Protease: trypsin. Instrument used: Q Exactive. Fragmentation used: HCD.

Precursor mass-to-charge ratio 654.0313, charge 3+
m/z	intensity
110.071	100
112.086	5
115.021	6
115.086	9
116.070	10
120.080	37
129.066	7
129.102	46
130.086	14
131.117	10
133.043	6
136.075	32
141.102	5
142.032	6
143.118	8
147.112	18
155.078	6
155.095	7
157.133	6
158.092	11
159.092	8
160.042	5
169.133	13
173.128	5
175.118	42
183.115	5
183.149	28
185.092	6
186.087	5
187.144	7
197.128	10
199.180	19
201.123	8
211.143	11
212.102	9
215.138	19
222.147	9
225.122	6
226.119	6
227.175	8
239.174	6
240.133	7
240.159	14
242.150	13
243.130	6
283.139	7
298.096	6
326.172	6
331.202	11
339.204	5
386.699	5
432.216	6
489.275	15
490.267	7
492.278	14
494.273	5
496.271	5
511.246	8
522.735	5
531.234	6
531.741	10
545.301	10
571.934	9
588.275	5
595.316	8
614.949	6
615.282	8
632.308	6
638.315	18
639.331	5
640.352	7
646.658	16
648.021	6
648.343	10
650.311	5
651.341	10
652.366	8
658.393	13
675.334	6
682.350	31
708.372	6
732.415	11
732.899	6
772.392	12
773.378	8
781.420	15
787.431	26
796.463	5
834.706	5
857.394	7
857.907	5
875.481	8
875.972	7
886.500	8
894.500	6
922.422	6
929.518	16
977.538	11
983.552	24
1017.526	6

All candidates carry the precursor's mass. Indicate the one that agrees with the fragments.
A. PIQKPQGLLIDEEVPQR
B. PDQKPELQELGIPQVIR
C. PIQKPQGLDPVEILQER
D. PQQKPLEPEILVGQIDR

Option: C; peptide: PIQKPQGLDPVEILQER. Matches (b and y ions) = 4 for A, 1 for B, 13 for C and 2 for D.

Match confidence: secure
Ion assignments: [(112.09, "imm. R-NH3"), (158.09, "y_1-NH3"), (175.12, "y_1"), (183.15, "a_2"), (211.14, "b_2"), (283.14, "int PQG"), (326.17, "int LDP"), (339.20, "b_3"), (432.22, "y_3"), (489.28, "b_9^2"), (492.28, "y_8^2"), (545.30, "y_4"), (648.02, "p-H2O^3"), (658.39, "y_5"), (732.42, "b_7-NH3"), (787.43, "y_6"), (875.48, "y_15^2"), (886.50, "y_7"), (977.54, "b_9"), (983.55, "y_8")]